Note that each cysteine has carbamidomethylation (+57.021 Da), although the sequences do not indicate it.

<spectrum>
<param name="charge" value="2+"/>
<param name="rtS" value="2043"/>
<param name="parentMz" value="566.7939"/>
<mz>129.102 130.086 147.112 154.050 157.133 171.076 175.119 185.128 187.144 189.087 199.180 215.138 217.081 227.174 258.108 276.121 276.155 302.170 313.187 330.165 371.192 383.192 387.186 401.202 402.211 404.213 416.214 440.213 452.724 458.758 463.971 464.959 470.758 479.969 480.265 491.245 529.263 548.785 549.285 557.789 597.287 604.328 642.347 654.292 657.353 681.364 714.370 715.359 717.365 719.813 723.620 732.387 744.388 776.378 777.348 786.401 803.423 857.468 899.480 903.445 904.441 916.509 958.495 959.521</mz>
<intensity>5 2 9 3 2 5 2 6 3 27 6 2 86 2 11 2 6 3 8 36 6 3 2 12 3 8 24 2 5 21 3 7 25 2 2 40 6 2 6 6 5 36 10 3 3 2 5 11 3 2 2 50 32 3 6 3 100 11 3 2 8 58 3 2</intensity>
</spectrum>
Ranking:
1. SEIAQLSQEK: 99%
Theoretical neutral mass: 1131.5772 Da
Intensity explained: 74%
Bond coverage: 8 of 9
Protein: Serologically defined colon cancer antigen 8 (SDCCAG8, Q86SQ7)
Protein positions: 619-628
Taxon: Homo sapiens
Measured neutral mass: 1131.573 Da
Order not shown by the fragments: S1-E2
Identified fragments: 129.102 y1-18 | 130.086 y1-17 | 147.112 y1 | 157.133 internal IA-28 | 185.128 internal IA | 189.087 a2 | 217.081 b2 | 258.108 internal QE | 276.155 y2 | 302.170 a3 | 313.187 internal IAQ | 330.165 b3 | 383.192 b4-18 | 387.186 y3-17 | 401.202 b4 | 404.213 y3 | 458.758 y8(2+) | 491.245 y4 | 529.263 b5 | 557.789 precursor-18(2+) | 604.328 y5 | 642.347 b6 | 714.370 y6-18 | 715.359 y6-17 | 732.387 y6 | 786.401 y7-17 | 803.423 y7 | 899.480 y8-17 | 916.509 y8

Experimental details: This one is from Homo sapiens. Peptides were generated by digestion with trypsin. Spectra were acquired by HCD fragmentation.